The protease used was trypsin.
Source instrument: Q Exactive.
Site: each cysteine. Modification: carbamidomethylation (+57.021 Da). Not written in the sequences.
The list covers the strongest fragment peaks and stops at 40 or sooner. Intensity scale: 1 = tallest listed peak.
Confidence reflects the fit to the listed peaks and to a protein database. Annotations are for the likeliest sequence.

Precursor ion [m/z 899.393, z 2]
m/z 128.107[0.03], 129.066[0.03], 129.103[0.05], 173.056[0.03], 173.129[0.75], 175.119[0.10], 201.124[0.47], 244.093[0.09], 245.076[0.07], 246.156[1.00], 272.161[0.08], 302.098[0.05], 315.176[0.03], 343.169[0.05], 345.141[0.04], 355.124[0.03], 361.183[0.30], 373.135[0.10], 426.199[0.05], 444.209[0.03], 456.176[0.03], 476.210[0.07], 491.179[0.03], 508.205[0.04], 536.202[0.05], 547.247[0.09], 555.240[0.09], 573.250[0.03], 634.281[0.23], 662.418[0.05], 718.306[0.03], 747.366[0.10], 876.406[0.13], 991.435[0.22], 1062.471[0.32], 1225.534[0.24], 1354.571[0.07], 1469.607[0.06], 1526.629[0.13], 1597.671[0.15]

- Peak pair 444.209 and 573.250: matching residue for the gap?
  The gap comes to 129.041. The residue that fits is glutamate (E), residue mass 129.043.

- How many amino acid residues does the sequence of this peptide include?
  17 amino acid residues.

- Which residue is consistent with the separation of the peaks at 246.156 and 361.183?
  The separation is 115.027, consistent with asparagine (N) with deamidation at residue mass 115.027.

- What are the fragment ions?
  y1 (175.119), y2 (246.156), y3 (361.183), y4 (476.210), y5 (547.247), y6 (634.281), y7 (747.366), y8 (876.406), y9 (991.435), y10 (1062.471), y11 (1225.534), y12 (1354.571), y13 (1469.607), y14 (1526.629), y15 (1597.671), b2 (201.124), b3 (272.161), b5 (444.209), b6 (573.250), b5-H2O (426.199), b6-H2O (555.240), b7-H2O (718.306), a2 (173.129), AG internal (129.066), GD internal (173.056), AGD internal (244.093), DE internal (245.076), GDE internal (302.098), AGDE internal (373.135)

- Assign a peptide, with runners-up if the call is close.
  1) TVAGDEYADELSADN[Deamidated]AR - secure

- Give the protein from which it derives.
  FHA domain/TonB domain protein (MXAN_4867, Q1D2U8), residues 351 to 367.